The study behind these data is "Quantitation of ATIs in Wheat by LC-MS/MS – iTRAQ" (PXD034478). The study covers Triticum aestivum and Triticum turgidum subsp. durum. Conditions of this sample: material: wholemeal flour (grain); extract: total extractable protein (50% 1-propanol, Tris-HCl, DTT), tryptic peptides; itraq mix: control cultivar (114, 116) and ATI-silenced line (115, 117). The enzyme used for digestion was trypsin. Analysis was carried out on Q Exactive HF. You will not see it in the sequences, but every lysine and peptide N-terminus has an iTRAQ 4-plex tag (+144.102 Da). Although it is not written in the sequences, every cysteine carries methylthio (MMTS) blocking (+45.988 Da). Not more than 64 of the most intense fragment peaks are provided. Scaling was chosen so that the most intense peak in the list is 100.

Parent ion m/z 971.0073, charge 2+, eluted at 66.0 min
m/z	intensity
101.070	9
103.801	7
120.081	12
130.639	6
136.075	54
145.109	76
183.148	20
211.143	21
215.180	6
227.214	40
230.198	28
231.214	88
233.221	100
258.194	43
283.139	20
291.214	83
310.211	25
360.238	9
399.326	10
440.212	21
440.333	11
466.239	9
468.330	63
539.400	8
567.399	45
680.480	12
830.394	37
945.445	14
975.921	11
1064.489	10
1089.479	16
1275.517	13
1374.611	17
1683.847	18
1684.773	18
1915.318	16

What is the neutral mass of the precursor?
Subtract 1.00728 from the m/z and multiply the result by 2: 1940.000 Da.

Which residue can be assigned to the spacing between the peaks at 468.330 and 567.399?
Difference 99.069, in line with valine (V) (residue mass 99.068).

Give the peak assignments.
291.214 is y1 | 440.212 is y2 | 830.394 is y6 | 945.445 is y7 | 1089.479 is y9 | 1374.611 is y12 | 1683.847 is y15 | 258.194 is b1 | 468.330 is b3 | 567.399 is b4 | 230.198 is a1 | 440.333 is a3 | 539.400 is a4 | 183.148 is int(PI-28) | 211.143 is int(PI) | 310.211 is int(PIV) | 136.075 is imm Y | 145.109 is intact tag

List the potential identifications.
LPIVVDASGDGAYVCK (confident, 99%)